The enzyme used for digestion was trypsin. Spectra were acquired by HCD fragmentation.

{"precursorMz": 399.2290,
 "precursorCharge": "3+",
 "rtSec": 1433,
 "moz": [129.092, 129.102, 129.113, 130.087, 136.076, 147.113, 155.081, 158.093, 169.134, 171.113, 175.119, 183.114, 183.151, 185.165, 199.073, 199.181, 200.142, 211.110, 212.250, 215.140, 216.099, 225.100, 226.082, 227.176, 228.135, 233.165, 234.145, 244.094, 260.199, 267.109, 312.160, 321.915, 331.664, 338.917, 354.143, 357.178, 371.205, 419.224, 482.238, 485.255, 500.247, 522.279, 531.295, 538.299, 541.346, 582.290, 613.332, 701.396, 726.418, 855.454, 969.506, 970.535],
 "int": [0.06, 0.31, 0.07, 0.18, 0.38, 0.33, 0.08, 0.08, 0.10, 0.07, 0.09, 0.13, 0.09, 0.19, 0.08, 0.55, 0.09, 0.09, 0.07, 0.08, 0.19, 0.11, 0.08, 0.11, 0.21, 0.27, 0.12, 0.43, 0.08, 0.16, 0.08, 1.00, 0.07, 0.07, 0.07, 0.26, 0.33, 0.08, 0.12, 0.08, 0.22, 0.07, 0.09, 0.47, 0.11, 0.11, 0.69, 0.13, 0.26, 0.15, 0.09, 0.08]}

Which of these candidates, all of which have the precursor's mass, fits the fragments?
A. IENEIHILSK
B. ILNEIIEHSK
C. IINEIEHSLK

ILNEIIEHSK (B). How many b and y ions match? 3 for A, 10 for B and 8 for C.

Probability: 99%
Peak identities: 147.11 = y1, 234.15 = y2, 371.21 = y3, 500.25 = y4, 613.33 = y5, 726.42 = y6, 855.45 = y7, 969.51 = y8, 485.26 = y8 2+, 227.18 = b2, 129.10 = y1-H2O, 130.09 = y1-NH3, 482.24 = y4-H2O, 419.22 = y7-H2O 2+, 199.18 = a2, 354.14 = EHS internal, 357.18 = LNE internal